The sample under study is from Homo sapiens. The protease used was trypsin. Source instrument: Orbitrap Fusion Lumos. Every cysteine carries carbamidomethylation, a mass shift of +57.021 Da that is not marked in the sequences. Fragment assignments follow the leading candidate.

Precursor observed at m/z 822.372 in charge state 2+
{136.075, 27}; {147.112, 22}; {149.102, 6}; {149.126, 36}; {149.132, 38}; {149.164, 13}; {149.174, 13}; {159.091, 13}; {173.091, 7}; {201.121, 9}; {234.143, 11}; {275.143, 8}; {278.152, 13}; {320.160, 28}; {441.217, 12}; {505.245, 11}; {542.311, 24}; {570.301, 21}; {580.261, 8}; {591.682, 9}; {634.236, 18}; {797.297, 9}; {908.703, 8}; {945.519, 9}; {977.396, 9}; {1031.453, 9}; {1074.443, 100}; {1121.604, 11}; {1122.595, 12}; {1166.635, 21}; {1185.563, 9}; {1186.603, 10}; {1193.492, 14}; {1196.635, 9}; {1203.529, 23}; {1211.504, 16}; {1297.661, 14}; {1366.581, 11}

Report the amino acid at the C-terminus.
That is lysine (K).

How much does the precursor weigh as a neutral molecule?
1642.729 Da = 2 × (m/z − 1.00728).

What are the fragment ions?
147.112: y1 | 278.152: y2 | 441.217: y3 | 977.396: y7 | 1074.443: y8 | 1211.504: y9 | 173.091: b2 | 320.160: b3 | 570.301: b5 | 1203.529: b10 | 1366.581: b11 | 1193.492: y9-H2O | 542.311: a5 | 634.236: internal-PEEYD | 797.297: internal-PEEYDY | 136.075: imm Y

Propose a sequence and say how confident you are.
1. TAFLHPEEYDYMK (very strong)

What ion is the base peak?
The signal at m/z 1074.443 is annotated y8: the last 8 residues (PEEYDYMK), charge 1+.

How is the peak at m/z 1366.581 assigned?
The peak at m/z 1366.581 is b11: the first 11 residues (TAFLHPEEYDY), charge 1+.

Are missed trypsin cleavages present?
No.